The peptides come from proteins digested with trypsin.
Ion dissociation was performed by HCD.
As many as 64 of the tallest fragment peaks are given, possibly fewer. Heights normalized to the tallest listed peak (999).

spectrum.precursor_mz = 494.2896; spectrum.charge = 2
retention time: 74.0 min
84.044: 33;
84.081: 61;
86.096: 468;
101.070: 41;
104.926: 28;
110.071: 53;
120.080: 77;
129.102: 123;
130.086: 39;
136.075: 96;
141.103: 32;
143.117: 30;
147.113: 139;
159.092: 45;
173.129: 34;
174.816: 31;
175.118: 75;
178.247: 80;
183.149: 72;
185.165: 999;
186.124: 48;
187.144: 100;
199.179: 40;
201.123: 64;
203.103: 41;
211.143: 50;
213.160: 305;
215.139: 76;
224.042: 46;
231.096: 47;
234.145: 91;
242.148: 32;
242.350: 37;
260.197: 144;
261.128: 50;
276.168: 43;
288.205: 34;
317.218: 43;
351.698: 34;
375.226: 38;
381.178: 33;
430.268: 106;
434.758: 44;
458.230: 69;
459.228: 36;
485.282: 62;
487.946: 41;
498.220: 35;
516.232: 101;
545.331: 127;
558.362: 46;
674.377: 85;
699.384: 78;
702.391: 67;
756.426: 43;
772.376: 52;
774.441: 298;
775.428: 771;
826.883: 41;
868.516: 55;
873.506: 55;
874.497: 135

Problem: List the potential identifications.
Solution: LVTEGIDIK
Posterior probability: 99%

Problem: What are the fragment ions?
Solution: 147.113 (y1+) | 260.197 (y2+) | 375.226 (y3+) | 545.331 (y5+) | 674.377 (y6+) | 775.428 (y7+) | 874.497 (y8+) | 213.160 (b2+) | 129.102 (y1-H2O+) | 130.086 (y1-NH3+) | 185.165 (a2+) | 485.282 (precursor-H2O++) | 173.129 (int VT-CO) | 201.123 (int VT) | 84.044 (Imm-E-H2O) | 84.081 (Imm-K-NH3) | 86.096 (Imm-L/I)

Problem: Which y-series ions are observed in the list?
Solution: y1, y2, y3, y5, y6, y7 and y8.

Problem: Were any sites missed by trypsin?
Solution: Zero.

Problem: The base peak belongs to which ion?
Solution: The peak at m/z 185.165 comes from a2+, that is, the first 2 residues (LV), charge 1+, minus CO.

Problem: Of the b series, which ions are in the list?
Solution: b2.